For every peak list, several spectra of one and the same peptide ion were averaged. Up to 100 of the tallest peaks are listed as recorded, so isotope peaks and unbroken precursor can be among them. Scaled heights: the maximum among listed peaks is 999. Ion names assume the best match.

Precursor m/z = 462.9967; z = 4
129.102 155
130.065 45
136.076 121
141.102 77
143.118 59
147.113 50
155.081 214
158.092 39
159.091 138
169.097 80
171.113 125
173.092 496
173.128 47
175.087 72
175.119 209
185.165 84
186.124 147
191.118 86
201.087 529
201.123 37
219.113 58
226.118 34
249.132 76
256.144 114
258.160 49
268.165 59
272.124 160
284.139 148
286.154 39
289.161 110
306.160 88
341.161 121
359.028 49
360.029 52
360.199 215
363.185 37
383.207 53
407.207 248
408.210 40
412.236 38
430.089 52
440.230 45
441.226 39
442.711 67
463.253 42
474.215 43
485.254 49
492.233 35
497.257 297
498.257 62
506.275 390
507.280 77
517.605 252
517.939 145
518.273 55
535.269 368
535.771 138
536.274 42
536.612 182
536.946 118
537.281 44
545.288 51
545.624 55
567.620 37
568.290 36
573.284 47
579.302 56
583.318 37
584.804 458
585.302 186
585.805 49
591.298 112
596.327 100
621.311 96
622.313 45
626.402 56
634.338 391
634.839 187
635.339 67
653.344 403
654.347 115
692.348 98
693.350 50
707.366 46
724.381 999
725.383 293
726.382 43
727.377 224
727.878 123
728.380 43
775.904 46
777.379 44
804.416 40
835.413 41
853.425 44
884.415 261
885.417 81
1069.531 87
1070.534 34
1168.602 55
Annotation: [(289.161, "y3 +GRG"), (653.344, "y7"), (1069.531, "y10 +KC[Carbamidomethyl]Q"), (535.269, "y10++"), (1168.602, "y11 +V"), (584.804, "y11++"), (634.338, "y12++ +V"), (727.377, "y13++ +W"), (485.254, "y13+++"), (775.904, "y14++ +P"), (517.605, "y14+++"), (804.416, "y15++ +G"), (536.612, "y15+++"), (579.302, "y17+++ +GA"), (171.113, "b2 +IG"), (143.118, "a2"), (226.118, "internal-AGP"), (341.161, "internal-GPW"), (383.207, "internal-PWV"), (440.230, "internal-GPWV"), (159.091, "imm(W)"), (517.939, "y14+++ M+1"), (518.273, "y14+++ M+2"), (535.771, "y10++ M+1"), (536.274, "y10++ M+2"), (536.946, "y15+++ M+1"), (537.281, "y15+++ M+2"), (585.302, "y11++ M+1"), (585.805, "y11++ M+2"), (634.839, "y12++ M+1"), (635.339, "y12++ M+2"), (654.347, "y7 M+1"), (727.878, "y13++ M+1"), (728.380, "y13++ M+2"), (1070.534, "y10 M+1")]
Hits:
1. IGAGPWVVKC[Carbamidomethyl]QVHAGGRG: high
Modified residues: carbamidomethylation on C10
Formula: C81H129N27O21S
Calculated mass: 1847.9577 Da
Bond coverage: 10 of 17
From protein: Succinate--CoA ligase [ADP-forming] subunit beta (sucC, P0A836)
Location: 38-55
Order not shown by the fragments: K9-Q11, V12-G15, G16-G18

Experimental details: Sample origin: Escherichia coli. The fragmentation method was HCD.